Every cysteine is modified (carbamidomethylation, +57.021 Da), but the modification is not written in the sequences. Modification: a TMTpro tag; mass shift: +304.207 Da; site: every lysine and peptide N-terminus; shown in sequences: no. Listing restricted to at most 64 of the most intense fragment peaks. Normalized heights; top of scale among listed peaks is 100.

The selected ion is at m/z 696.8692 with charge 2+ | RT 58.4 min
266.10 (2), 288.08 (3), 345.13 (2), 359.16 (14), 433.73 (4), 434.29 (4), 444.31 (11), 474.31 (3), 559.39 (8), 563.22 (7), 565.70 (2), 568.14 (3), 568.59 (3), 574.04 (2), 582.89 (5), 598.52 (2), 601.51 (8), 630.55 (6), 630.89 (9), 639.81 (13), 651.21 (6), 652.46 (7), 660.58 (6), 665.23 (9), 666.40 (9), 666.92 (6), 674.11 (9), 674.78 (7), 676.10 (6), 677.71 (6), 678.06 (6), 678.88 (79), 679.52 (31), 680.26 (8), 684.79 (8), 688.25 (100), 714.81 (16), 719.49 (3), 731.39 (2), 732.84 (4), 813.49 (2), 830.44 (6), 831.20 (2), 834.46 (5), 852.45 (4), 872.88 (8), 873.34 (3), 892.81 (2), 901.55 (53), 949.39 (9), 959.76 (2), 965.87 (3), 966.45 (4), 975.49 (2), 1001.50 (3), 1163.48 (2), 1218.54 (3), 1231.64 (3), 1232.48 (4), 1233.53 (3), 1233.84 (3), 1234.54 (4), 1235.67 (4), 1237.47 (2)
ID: LADDDDGIVR (very strong)
Elemental formula: C52[13C]7H98N14[15N]2O22; Monoisotopic mass: 1391.7217 Da; Mass error: +1.5 ppm; Explained intensity: 26%; Protein: Heme ABC transporter, ATPase component HmuV (KY5_2272, A0A291Q674); Residues: 134-143; Organism: Streptomyces formicae; Residues whose order the peaks leave open: A2-D4, G7-V9
Peak assignments:
y4 444.31
y5 559.39
y6 674.11
parent-H2O^2 688.25
b4 719.49
b5 834.46
b6 949.39
y9 975.49
b9 1218.54

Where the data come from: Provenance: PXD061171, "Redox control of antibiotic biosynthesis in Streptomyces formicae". The sample was obtained from Streptomyces formicae. Sample details: material: whole-cell biomass; medium: SFM agar; time: 5 days growth. Proteins were cut into peptides with trypsin. Which instrument and fragmentation? Orbitrap Eclipse and CID. Fragments were measured at unit resolution, so match them within 0.5 m/z.